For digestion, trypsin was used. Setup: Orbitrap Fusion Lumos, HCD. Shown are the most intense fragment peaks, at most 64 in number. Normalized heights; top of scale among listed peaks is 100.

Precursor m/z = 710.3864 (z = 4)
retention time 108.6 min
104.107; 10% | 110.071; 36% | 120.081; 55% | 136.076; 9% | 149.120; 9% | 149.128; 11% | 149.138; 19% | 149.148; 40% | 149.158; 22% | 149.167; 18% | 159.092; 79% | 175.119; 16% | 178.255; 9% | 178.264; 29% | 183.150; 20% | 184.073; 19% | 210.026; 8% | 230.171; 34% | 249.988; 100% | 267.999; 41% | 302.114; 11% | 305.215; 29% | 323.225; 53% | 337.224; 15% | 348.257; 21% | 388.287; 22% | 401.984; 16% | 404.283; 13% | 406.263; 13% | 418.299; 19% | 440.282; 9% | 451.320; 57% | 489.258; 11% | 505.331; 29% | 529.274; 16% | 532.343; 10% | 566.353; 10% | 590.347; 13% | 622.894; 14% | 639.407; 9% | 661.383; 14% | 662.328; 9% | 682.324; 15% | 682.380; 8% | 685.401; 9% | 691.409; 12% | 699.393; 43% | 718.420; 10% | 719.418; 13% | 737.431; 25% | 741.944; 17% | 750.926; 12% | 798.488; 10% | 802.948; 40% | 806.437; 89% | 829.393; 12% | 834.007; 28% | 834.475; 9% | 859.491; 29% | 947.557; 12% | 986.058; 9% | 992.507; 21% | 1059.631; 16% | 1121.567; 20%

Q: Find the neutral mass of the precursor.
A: 2837.516 Da [(m/z − 1.00728) × 4].

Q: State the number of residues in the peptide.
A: It has 17 residues.

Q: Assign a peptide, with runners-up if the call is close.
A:
1. [+304.2071]-TVWDWELMNDIK[+304.2071]PIWQR (confidence 0.99)

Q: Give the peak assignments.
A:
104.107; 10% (?) | 110.071; 36% (?) | 120.081; 55% (?) | 136.076; 9% (?) | 149.120; 9% (?) | 149.128; 11% (?) | 149.138; 19% (?) | 149.148; 40% (?) | 149.158; 22% (?) | 149.167; 18% (?) | 159.092; 79% (imm(W)) | 175.119; 16% (y1) | 178.255; 9% (?) | 178.264; 29% (?) | 183.150; 20% (?) | 184.073; 19% (?) | 210.026; 8% (?) | 230.171; 34% (?) | 249.988; 100% (?) | 267.999; 41% (?) | 302.114; 11% (?) | 305.215; 29% (tag ion) | 323.225; 53% (?) | 337.224; 15% (?) | 348.257; 21% (?) | 388.287; 22% (?) | 401.984; 16% (?) | 404.283; 13% (?) | 406.263; 13% (b1) | 418.299; 19% (?) | 440.282; 9% (?) | 451.320; 57% (?) | 489.258; 11% (y3) | 505.331; 29% (b2) | 529.274; 16% (?) | 532.343; 10% (?) | 566.353; 10% (y6²⁺) | 590.347; 13% (?) | 622.894; 14% (y7²⁺) | 639.407; 9% (?) | 661.383; 14% (?) | 662.328; 9% (?) | 682.324; 15% (?) | 682.380; 8% (?) | 685.401; 9% (?) | 691.409; 12% (b3) | 699.393; 43% (y5) | 718.420; 10% (?) | 719.418; 13% (?) | 737.431; 25% (y9²⁺) | 741.944; 17% (?) | 750.926; 12% (?) | 798.488; 10% (?) | 802.948; 40% (y10²⁺) | 806.437; 89% (b4) | 829.393; 12% (?) | 834.007; 28% (?) | 834.475; 9% (?) | 859.491; 29% (y11²⁺) | 947.557; 12% (?) | 986.058; 9% (?) | 992.507; 21% (?) | 1059.631; 16% (?) | 1121.567; 20% (b6)

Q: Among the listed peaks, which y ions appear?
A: y1, y3, y5, y6, y7, y9, y10 and y11.

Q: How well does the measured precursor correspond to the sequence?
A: The calculated m/z comes out at 710.3869, for an error of -0.7 ppm.